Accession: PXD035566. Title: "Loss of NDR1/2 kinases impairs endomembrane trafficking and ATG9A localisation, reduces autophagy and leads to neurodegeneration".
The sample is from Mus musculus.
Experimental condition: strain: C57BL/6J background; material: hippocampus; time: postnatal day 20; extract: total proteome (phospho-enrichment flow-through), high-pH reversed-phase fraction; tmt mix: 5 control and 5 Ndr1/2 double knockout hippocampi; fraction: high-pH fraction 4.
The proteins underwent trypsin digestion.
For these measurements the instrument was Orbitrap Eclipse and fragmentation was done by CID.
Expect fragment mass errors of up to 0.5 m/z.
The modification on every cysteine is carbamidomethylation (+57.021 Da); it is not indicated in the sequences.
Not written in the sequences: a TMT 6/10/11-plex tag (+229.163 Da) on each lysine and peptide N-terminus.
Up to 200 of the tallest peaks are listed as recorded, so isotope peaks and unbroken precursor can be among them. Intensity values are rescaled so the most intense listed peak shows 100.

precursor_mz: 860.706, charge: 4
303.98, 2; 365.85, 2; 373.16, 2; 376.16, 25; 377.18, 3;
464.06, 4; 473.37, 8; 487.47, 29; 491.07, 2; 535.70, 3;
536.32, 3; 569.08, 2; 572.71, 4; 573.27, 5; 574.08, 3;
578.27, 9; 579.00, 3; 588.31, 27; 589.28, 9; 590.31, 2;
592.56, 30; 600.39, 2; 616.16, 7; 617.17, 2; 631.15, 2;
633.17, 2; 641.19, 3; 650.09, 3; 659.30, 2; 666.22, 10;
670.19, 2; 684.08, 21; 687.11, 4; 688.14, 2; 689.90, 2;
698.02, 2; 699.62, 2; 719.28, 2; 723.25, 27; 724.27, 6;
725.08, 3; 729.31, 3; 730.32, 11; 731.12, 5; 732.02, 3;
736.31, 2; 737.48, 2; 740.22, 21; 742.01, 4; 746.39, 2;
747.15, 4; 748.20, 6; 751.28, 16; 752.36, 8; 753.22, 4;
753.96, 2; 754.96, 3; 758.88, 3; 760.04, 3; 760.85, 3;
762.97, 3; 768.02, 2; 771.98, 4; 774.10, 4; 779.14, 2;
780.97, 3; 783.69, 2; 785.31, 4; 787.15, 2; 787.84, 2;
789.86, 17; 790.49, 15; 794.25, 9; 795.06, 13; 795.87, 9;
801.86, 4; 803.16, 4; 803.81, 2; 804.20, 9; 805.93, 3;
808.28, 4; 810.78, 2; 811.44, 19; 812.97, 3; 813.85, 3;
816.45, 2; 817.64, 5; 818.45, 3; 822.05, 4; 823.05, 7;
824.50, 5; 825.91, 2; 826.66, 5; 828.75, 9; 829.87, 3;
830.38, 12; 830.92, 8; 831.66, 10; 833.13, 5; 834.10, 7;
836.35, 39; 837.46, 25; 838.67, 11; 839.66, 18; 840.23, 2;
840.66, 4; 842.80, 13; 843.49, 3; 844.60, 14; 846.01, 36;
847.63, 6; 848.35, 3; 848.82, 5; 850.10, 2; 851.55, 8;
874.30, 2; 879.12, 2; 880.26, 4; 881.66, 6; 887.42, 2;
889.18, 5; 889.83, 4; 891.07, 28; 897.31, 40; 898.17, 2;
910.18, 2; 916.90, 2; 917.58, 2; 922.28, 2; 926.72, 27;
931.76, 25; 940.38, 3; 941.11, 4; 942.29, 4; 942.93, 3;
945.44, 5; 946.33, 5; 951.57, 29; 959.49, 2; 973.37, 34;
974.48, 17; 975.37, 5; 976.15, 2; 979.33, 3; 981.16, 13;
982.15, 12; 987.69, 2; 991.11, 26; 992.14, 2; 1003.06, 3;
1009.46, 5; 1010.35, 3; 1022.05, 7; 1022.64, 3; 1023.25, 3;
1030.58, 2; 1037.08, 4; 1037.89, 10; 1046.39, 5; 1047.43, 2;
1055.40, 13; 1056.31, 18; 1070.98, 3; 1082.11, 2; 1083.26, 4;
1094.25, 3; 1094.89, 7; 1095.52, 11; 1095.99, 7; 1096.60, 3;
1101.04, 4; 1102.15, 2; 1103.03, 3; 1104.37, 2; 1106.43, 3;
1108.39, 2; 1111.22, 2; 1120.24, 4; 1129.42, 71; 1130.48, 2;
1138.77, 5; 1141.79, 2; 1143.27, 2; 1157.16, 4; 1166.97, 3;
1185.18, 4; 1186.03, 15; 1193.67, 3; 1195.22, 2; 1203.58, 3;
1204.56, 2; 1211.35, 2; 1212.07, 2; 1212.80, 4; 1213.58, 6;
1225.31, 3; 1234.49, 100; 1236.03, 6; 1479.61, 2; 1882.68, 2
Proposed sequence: FSQMLHPIFEEASDVIKEEYPDK [0.99]
PTMs: only the fixed ones; Formula: C149[13C]12H246N31[15N]3O46S; Calculated monoisotopic mass: 3438.7990 Da; Explained intensity: 52%; Bond coverage: 17 of 22; Species: Mus musculus
Peak assignments:
376.16	y1+
487.47	b6++
588.31	y3+
589.28	y3+ M+1
592.56	b8++
666.22	b9++
684.08	y7++
723.25	b4+
724.27	b4+ M+1
730.32	b10++
751.28	y4+
752.36	y4+ M+1
789.86	y9++
795.06	b11++
830.38	b12++
836.35	b5+
837.46	b5+ M+1
880.26	y5+
891.07	y11++
897.31	b19+++
926.72	y12++
931.76	b14++
951.57	b20+++
973.37	b6+
974.48	b6+ M+1
981.16	b15++
991.11	y13++
1009.46	y6+
1010.35	y6+ M+1
1037.89	b16++
1055.40	y14++
1129.42	y15++
1186.03	y16++
1234.49	y17++